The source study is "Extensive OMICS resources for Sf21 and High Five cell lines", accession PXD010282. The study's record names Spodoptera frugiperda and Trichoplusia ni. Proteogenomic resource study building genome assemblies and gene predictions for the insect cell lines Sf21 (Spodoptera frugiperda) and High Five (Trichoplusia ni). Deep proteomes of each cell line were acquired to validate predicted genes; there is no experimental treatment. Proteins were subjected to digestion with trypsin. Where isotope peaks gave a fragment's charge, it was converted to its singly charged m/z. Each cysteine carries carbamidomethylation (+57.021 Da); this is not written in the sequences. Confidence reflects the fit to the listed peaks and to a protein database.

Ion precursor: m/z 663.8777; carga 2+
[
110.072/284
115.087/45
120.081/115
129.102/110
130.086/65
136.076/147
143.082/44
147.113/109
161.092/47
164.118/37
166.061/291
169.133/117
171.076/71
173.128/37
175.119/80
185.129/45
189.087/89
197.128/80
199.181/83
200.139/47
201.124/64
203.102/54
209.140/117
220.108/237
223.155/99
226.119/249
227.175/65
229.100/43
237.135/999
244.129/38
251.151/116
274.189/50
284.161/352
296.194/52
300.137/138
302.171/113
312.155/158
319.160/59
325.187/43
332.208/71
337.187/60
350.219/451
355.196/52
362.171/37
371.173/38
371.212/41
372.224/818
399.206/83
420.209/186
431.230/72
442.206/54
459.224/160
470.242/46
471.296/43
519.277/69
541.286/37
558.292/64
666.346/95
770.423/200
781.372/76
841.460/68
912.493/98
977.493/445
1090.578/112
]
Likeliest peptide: TSLLAAPMAVPQK
Certainty: 99%
PTMs: none
Chemical formula: C59H103N15O17S
Calculated mass: 1325.7377 Da
Backbone bonds with an ion: 9 of 12
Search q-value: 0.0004
Precursor neutral mass: 1325.741 Da
Order not fixed by the main ion series: T1-S2, M8-A9, P11-Q12
Identified fragments:
y3: 372.224
b3-H2O: 284.161
y7: 770.423
internal-APM: 300.137
b3: 302.171
y1-H2O: 129.102
y1: 147.113
y9: 912.493
b2: 189.087
internal-PMAV: 399.206
b2-H2O: 171.076
y8: 841.460
y1-NH3: 130.086
y6²⁺: 337.187
y3-NH3: 355.196
a2: 161.092
y4: 471.296
internal-VPQ: 325.187
internal-AAPM: 371.173